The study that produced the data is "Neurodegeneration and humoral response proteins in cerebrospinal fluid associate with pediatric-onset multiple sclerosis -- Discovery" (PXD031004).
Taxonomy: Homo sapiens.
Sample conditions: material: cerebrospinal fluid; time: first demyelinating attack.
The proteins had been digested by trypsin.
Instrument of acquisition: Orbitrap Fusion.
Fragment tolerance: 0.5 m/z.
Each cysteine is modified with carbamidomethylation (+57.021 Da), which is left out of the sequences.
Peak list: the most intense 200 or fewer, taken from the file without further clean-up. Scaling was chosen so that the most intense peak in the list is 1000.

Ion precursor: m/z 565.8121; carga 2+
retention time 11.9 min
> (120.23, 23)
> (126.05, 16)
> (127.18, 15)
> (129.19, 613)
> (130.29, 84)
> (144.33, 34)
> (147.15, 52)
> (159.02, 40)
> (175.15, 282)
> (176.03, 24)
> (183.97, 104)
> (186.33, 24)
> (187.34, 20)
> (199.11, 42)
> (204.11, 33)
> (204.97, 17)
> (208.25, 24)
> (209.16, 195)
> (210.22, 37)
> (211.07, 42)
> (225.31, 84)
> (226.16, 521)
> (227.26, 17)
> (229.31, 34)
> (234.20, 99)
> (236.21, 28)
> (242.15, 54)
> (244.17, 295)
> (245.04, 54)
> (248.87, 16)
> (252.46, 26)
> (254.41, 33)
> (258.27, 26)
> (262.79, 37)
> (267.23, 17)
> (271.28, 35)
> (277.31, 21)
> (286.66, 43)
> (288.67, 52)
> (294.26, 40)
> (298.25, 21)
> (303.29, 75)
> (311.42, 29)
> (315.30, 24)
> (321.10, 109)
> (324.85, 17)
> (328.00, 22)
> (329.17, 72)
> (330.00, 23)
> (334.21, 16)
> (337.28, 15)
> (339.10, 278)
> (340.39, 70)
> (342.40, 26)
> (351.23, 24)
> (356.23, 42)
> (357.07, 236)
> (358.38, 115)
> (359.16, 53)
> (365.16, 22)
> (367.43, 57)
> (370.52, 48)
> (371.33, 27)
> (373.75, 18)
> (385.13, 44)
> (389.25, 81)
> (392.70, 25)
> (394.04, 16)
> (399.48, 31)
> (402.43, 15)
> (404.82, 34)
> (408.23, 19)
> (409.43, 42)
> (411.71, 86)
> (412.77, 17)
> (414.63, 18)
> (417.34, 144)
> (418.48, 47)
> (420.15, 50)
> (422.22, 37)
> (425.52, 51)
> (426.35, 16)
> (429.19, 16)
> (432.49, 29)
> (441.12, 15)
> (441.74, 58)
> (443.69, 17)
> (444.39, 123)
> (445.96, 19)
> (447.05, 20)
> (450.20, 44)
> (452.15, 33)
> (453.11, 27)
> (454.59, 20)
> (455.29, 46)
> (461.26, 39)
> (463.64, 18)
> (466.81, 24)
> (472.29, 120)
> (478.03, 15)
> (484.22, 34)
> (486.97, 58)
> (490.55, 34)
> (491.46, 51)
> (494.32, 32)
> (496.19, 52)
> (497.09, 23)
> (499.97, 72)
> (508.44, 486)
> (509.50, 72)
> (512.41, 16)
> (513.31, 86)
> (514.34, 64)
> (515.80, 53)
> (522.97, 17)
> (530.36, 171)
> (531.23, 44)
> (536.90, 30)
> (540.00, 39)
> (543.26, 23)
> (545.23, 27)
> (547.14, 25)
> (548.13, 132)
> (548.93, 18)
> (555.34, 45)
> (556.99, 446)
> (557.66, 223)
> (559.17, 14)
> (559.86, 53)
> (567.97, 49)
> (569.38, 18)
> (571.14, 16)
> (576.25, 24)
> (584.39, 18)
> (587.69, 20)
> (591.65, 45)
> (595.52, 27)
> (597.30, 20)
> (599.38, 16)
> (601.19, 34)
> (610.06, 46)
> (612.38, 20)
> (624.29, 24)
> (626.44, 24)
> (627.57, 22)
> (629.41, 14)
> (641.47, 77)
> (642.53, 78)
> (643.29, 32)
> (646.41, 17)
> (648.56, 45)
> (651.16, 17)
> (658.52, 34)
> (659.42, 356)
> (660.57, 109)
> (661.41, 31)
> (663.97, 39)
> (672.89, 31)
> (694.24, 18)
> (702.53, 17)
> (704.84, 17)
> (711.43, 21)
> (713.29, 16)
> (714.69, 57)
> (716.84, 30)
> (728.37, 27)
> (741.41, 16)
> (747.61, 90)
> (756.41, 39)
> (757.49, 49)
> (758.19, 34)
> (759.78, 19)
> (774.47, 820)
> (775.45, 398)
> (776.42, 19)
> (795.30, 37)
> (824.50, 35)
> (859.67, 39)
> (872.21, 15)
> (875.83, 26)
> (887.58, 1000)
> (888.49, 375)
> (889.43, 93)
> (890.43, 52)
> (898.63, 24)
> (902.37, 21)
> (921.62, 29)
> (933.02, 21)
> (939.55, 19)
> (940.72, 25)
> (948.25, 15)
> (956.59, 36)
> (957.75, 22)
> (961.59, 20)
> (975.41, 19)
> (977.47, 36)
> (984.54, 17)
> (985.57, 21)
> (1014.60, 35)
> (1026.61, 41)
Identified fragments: 175.15 is y1 +R, 303.29 is y2 +K, 417.34 is y3 +N, 530.36 is y4 +L, 659.42 is y5 +E, 774.47 is y6 +D, 887.58 is y7 +L, 444.39 is y7^2+, 508.44 is y8^2+ +K, 244.17 is b2 +N[Deamidated]K, 472.29 is b4 +LD, 956.59 is b8, 513.31 is y4-17, 756.41 is y6-18, 226.16 is b2-18, 339.10 is b3-18, 455.29 is b4-17, 556.99 is prec-18^2+, 557.66 is prec-17^2+, 418.48 is y3 isotope, 531.23 is y4 isotope, 660.57 is y5 isotope, 775.45 is y6 isotope, 888.49 is y7 isotope, 957.75 is b8 isotope
ID: N[Deamidated]KLDELNKR [almost certain]
Chemical formula: C47H83N15O17
Calculated monoisotopic mass: 1129.6091 Da
Precursor mass error: +0.5 ppm
Matched intensity: 48%
Cleavages seen: 8 of 8
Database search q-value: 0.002
Protein: Autotaxin (ENPP2, Q13822)
Position in protein: 577-585
Order not fixed by the main ion series: none